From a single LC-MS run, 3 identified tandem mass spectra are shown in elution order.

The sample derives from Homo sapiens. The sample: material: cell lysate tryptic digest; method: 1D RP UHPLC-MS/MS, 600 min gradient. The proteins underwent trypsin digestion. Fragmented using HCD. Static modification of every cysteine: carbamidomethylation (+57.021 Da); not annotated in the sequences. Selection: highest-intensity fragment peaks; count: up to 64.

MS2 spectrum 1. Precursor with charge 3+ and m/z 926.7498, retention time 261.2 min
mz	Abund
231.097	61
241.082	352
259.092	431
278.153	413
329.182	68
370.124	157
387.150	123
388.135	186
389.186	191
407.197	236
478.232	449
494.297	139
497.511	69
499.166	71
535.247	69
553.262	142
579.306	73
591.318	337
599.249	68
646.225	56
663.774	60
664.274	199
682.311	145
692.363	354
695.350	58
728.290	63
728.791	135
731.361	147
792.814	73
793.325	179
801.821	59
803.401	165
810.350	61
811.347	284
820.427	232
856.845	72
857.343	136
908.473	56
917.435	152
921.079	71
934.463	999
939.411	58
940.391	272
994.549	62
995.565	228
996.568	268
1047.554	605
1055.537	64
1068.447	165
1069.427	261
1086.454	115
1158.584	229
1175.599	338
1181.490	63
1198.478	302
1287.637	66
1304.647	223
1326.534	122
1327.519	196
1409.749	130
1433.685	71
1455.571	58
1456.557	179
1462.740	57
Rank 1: QPSKEEEEEEEEEQLNQTLAEMK selected as M+1, high
Identified fragments:
| m/z | ion |
|---|---|
| 934.463 | y(8) |
| 1047.554 | y(9) |
| 478.232 | y(4) |
| 259.092 | internal EE |
| 278.153 | y(2) |
| 692.363 | y(6) |
| 241.082 | internal EE-H2O |
| 1175.599 | y(10) |
| 591.318 | y(5) |
| 1198.478 | b(10)-NH3 |
| 811.347 | b(7)-NH3 |
| 940.391 | b(8)-NH3 |
| 1069.427 | b(9)-NH3 |
| 407.197 | y(3) |
| 820.427 | y(7) |
| 1158.584 | y(10)-NH3 |
| 1304.647 | y(11) |
| 664.274 | b(11)-NH3++ |
| 1327.519 | b(11)-NH3 |
| 389.186 | y(3)-H2O |
| 388.135 | internal EEE |
| 1456.557 | b(12)-NH3 |
| 1068.447 | b(9)-H2O |
| 803.401 | y(7)-NH3 |
| 370.124 | internal EEE-H2O |
| 917.435 | y(8)-NH3 |
| 682.311 | b(6)-NH3 |
| 553.262 | b(5)-NH3 |
| 857.343 | b(14)-NH3++ |
| 728.791 | b(12)-NH3++ |
| 387.150 | internal EEQ |
| 1326.534 | b(11)-H2O |
| 1086.454 | b(9) |
| 579.306 | y(10)-H2O++ |
| 792.814 | b(13)-H2O++ |
| 856.845 | b(14)-H2O++ |
| 1433.685 | y(12) |
| 599.249 | b(10)-H2O++ |
| 1287.637 | y(11)-NH3 |
| 728.290 | b(12)-H2O++ |
| 231.097 | internal EE-CO |
| 810.350 | b(7)-H2O |
| 663.774 | b(11)-H2O++ |
| 801.821 | b(13)++ |
| 1455.571 | b(12)-H2O |
| 939.411 | b(8)-H2O |

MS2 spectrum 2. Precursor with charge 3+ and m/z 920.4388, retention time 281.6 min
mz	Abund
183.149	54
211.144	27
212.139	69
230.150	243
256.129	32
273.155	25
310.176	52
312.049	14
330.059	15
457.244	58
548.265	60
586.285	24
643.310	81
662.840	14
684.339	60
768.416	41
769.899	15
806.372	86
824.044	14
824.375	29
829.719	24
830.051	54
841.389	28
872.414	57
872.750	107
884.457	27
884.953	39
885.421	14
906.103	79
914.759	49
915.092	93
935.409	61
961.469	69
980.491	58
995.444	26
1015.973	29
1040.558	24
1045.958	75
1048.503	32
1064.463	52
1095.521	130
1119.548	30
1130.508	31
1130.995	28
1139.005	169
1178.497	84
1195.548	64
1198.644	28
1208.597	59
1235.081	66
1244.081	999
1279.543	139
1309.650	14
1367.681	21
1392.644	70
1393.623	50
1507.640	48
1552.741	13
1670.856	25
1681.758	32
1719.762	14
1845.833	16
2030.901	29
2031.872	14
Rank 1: [+43.0058]-TKPIWTRNPDDITNEEYGEFYK, very high
Identified fragments:
| m/z | ion |
|---|---|
| 1244.081 | y(20)++ |
| 1139.005 | y(18)++ |
| 1279.543 | y(10) |
| 872.750 | y(21)+++ 13C |
| 915.092 | precursor-NH3+++ 13C |
| 806.372 | y(6) |
| 1178.497 | y(9) |
| 643.310 | y(5) |
| 1045.958 | y(17)++ |
| 1392.644 | y(11) |
| 1235.081 | y(20)-H2O++ |
| 1195.548 | y(19)++ |
| 935.409 | y(7) |
| 684.339 | b(11)++ |
| 457.244 | y(3) |
| 872.414 | y(21)+++ |
| 830.051 | y(20)+++ 13C |
| 183.149 | internal PI-CO |
| 310.176 | y(2) |
| 1064.463 | y(8) |
| 914.759 | precursor-NH3+++ |
| 1507.640 | y(12) |
| 768.416 | internal PIWTRN |
| 256.129 | b(2)-NH3 |
| 1130.508 | y(18)-NH3++ |
| 211.144 | internal PI |
| 995.444 | y(16)++ |
| 273.155 | b(2) |
| 829.719 | y(20)+++ |
| 1040.558 | b(8) |
| 586.285 | y(4) |
| 1367.681 | b(11) |
| 1719.762 | y(14) |

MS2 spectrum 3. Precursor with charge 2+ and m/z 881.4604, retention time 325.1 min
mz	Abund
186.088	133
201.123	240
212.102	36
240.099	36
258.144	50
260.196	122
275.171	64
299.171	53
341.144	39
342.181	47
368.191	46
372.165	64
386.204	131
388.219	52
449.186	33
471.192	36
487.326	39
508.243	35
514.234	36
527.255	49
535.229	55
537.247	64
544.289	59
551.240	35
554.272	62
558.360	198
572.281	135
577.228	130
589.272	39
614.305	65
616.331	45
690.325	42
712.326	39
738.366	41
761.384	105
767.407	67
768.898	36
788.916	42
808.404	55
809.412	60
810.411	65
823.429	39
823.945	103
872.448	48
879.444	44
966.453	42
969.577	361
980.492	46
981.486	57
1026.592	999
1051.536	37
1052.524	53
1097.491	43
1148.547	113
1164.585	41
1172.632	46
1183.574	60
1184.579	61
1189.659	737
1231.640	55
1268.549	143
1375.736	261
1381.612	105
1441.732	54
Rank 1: SIGQWYGPNTVAQVLK selected as M+1, high
Identified fragments:
| m/z | ion |
|---|---|
| 1026.592 | y(10) |
| 1189.659 | y(11) |
| 969.577 | y(9) |
| 1375.736 | y(12) |
| 201.123 | b(2) |
| 558.360 | y(5) |
| 572.281 | b(5) |
| 186.088 | internal GQ |
| 386.204 | b(4) |
| 260.196 | y(2) |
| 372.165 | internal GQW |
| 554.272 | b(5)-H2O |
| 544.289 | a(5) |
| 535.229 | internal GQWY |
| 299.171 | internal IGQ |
| 258.144 | b(3) |
| 872.448 | precursor-NH3++ |
| 1172.632 | y(11)-NH3 |
| 368.191 | b(4)-H2O |
| 487.326 | y(4) |
| 212.102 | internal PN |